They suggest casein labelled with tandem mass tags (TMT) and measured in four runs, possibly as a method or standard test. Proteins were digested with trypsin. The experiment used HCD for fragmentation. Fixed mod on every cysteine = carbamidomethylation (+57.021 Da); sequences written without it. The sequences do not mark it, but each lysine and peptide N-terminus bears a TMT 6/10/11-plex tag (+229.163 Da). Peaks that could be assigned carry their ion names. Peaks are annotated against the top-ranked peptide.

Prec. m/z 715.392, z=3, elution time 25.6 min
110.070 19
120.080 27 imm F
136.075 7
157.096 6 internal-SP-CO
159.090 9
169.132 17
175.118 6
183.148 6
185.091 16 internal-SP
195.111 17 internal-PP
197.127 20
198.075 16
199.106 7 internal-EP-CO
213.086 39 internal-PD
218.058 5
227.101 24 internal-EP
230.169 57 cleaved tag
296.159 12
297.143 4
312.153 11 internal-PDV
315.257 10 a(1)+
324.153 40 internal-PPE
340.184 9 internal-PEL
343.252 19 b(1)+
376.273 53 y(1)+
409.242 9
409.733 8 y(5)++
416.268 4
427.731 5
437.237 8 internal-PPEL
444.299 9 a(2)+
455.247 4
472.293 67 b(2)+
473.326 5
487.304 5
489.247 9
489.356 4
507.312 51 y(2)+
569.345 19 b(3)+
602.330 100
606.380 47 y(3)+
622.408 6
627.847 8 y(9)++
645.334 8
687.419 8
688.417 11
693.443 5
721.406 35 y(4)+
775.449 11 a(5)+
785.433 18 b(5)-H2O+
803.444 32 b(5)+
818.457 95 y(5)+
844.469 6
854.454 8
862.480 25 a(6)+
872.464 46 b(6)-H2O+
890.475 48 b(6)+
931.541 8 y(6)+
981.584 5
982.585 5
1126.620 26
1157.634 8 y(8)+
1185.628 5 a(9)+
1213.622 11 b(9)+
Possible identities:
  IEPFSSPPELPDVMK [secure, 99%]
Calculated mass: 2143.1641 Da
Intensity explained: 72%
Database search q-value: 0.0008
Neutral mass: 2143.154 Da
Order taken from the database: F4-S5, P8-E9